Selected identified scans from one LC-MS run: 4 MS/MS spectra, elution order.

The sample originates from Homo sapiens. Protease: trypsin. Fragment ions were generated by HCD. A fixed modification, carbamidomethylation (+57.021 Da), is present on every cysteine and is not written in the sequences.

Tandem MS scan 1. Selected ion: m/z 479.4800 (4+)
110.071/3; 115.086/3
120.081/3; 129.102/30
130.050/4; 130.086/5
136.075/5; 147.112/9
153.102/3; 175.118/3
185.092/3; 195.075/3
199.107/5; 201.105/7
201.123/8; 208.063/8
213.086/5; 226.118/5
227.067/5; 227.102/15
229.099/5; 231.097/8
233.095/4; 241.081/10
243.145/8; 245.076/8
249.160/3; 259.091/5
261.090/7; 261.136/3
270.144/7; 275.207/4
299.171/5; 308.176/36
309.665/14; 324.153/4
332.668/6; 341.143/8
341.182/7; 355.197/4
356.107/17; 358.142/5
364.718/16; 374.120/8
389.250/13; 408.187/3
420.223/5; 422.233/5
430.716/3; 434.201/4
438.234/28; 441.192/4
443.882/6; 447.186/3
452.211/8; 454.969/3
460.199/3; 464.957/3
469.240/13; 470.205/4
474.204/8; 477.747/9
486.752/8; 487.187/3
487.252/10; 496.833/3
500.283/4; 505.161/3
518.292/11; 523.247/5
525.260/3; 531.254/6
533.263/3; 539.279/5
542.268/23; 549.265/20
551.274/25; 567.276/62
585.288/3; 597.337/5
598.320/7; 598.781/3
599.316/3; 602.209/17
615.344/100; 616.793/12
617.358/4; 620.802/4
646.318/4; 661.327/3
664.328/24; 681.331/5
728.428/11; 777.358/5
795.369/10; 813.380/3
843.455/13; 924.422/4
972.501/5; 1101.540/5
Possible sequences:
  ETKPEPMEEDLPENKK at M+1, 0.90
Molecular formula: C81H132N20O31S | Calculated mass: 1912.9088 Da | Bond coverage: 12 of 15 | From protein: Stress-induced-phosphoprotein 1 (STIP1, P31948) | Residues: 208-223
Ions assigned: y1 147.112 | y2 275.207 | y3 389.250 | y4 518.292 | y5 615.344 | y5++ 308.176 | y6 728.428 | y6++ 364.718 | y7 843.455 | y7++ 422.233 | y8 972.501 | y8++ 486.752 | y9 1101.540 | y9++ 551.274 | y10++ 616.793 | y11+++ 443.882 | b2 231.097 | b5 585.288 | b7 813.380 | y1-H2O 129.102 | y1-NH3 130.086 | y4-H2O 500.283 | y5-H2O 597.337 | y5-NH3 598.320 | y5-H2O++ 299.171 | y8-H2O++ 477.747 | y9-H2O++ 542.268 | b2-H2O 213.086 | b3-H2O 341.182 | b4-H2O 438.234 | b5-H2O 567.276 | b6-H2O 664.328 | b6-H2O++ 332.668 | b7-H2O 795.369 | int(PE-CO) 199.107 | int(PM-CO) 201.105 | int(ED-H2O) 227.067 | int(PE) 227.102 | int(PM) 229.099 | int(ME-CO) 233.095 | int(EE-H2O) 241.081 | int(NK) 243.145 | int(ED) 245.076 | int(EE) 259.091 | int(ME) 261.090 | int(PEP) 324.153 | int(PEN) 341.143 | int(KPE) 355.197 | int(EED-H2O) 356.107 | int(EPM) 358.142 | int(EED) 374.120 | int(PENK) 469.240 | int(EPME) 487.187 | int(MEED) 505.161 | int(PMEED) 602.209 | y8++ iso1 487.252

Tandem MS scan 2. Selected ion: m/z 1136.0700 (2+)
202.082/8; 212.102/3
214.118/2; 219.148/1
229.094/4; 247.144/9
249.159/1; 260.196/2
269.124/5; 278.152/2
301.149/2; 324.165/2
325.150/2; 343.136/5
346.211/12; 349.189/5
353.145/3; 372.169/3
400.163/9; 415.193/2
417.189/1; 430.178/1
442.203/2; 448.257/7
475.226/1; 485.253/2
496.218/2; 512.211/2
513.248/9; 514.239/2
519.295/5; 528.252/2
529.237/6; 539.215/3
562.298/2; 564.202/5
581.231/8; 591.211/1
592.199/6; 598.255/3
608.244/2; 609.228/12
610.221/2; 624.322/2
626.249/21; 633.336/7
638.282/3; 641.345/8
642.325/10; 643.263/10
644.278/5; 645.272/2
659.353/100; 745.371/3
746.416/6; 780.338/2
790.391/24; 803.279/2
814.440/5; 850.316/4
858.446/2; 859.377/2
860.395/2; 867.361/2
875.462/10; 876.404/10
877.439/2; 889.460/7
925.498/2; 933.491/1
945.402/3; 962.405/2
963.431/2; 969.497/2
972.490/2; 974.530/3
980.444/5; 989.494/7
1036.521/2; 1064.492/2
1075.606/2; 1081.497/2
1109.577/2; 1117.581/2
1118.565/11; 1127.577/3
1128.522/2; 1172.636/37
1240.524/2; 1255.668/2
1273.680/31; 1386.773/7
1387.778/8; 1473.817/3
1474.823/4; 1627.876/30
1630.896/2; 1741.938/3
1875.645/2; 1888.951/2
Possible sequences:
  SNVNNN[Deamidated]PGSITPTVELNGLAMK, 0.85
  SNVNNNPGSITPTVELNGLAMK at M+1, 0.10
Molecular formula: C95H159N27O35S | Calculated mass: 2270.1213 Da | Mass error: +1.8 ppm | Bond coverage: 16 of 21 | From protein: Double-stranded RNA-binding protein Staufen homolog 2 (STAU2, Q9NUL3) | Residues: 85-106
Ions assigned for the first candidate: y2 278.152 | y3 349.189 | y5 519.295 | y6 633.336 | y7 746.416 | y8 875.462 | y9 974.530 | y11 1172.636 | y12 1273.680 | y13 1386.773 | y14 1473.817 | y16 1627.876 | y16++ 814.440 | b2 202.082 | b3 301.149 | b4 415.193 | b5 529.237 | y8-NH3 858.446 | y12-H2O 1255.668 | b5-NH3 512.211 | b6-H2O 626.249 | b9-H2O 867.361 | b10-H2O 980.444 | b11-H2O 1081.497 | int(NVNN) 442.203 | y13 iso1 1387.778 | y14 iso1 1474.823

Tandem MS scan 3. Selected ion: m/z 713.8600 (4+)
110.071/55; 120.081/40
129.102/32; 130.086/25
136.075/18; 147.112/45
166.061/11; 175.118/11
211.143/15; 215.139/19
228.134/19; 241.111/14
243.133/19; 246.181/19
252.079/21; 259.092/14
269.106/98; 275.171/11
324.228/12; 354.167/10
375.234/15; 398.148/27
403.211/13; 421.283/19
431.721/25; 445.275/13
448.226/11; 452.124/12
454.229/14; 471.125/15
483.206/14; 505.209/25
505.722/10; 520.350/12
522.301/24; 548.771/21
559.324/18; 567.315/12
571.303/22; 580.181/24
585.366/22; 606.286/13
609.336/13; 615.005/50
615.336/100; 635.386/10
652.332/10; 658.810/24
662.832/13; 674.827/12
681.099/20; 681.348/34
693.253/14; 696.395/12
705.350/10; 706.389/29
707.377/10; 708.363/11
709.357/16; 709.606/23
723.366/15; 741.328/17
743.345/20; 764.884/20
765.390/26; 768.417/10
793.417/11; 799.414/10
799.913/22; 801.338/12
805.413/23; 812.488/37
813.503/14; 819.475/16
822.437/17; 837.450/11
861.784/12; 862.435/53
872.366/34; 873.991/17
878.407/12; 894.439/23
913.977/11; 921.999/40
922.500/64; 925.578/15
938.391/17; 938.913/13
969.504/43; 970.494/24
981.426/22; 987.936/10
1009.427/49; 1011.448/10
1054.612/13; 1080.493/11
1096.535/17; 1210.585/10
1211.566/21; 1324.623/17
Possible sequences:
  MHEQQFAHPPLLVLN[Deamidated]SFGPHGMHVK, 0.85
  MHEQQFAHPPLLVLNSFGPHGMHVK at M+1, 0.15
Molecular formula: C130H194N36O33S2 | Calculated mass: 2851.4050 Da | Mass error: +2.0 ppm | Bond coverage: 16 of 24 | From protein: Suppressor of SWI4 1 homolog (PPAN, Q9NQ55) | Residues: 130-154
Ions assigned for the first candidate: y1 147.112 | y2 246.181 | y5 571.303 | y6 708.363 | y7 805.413 | y7++ 403.211 | y8 862.435 | y8++ 431.721 | y10 1096.535 | y10++ 548.771 | y11 1211.566 | y11++ 606.286 | y12 1324.623 | y12++ 662.832 | y17++ 922.500 | y17+++ 615.336 | y24++++ 681.099 | b2 269.106 | b3 398.148 | b6 801.338 | b7 872.366 | b8 1009.427 | b11++ 658.810 | b13++ 764.884 | y1-H2O 129.102 | y1-NH3 130.086 | y17-NH3++ 913.977 | a2 241.111 | precursor-H2O++++ 709.357 | precursor-NH3++++ 709.606 | int(PL) 211.143 | int(PLL) 324.228 | int(PPLL) 421.283 | int(PPLLV) 520.350 | imm(H) 110.071 | imm(F) 120.081 | y24++++ iso1 681.348 | b13++ iso1 765.390

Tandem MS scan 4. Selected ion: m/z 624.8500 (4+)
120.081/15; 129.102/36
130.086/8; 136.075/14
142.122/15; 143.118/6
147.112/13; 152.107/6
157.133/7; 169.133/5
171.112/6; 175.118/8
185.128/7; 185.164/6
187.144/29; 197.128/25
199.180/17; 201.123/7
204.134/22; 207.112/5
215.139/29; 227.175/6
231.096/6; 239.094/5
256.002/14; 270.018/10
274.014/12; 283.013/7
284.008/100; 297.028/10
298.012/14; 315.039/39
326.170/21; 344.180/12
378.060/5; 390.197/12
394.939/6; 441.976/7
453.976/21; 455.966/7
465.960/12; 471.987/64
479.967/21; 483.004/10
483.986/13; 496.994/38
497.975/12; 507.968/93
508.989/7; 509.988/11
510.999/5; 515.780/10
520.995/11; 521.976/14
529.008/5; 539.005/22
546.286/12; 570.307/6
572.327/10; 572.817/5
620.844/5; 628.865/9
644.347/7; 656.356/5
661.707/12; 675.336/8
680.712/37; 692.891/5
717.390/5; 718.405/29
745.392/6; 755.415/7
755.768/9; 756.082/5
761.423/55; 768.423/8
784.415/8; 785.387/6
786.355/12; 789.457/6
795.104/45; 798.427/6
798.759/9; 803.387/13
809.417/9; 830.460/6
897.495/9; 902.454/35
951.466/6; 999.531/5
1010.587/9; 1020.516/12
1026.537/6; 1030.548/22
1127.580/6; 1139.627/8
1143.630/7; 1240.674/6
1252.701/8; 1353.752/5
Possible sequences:
  LTEIGPRMTLQLIKVQEGVGEGK, 0.99
Molecular formula: C109H190N30O34S | Calculated mass: 2495.3781 Da | Mass error: -2.9 ppm | Bond coverage: 17 of 22 | From protein: Suppressor of SWI4 1 homolog (PPAN, Q9NQ55) | Residues: 272-294
Ions assigned: y1 147.112 | y2 204.134 | y4 390.197 | y6 546.286 | y7 675.336 | y8 803.387 | y9 902.454 | y10 1030.548 | y10++ 515.780 | y11 1143.630 | y11++ 572.327 | y12++ 628.865 | y13++ 692.891 | y18+++ 661.707 | y19+++ 680.712 | y20+++ 718.405 | y21+++ 761.423 | y22+++ 795.104 | b2 215.139 | b3 344.180 | b9 999.531 | b11 1240.674 | b11++ 620.844 | b12 1353.752 | y1-H2O 129.102 | y1-NH3 130.086 | y8-H2O 785.387 | y8-NH3 786.355 | b2-H2O 197.128 | b3-H2O 326.170 | b14-NH3++ 789.457 | a2 187.144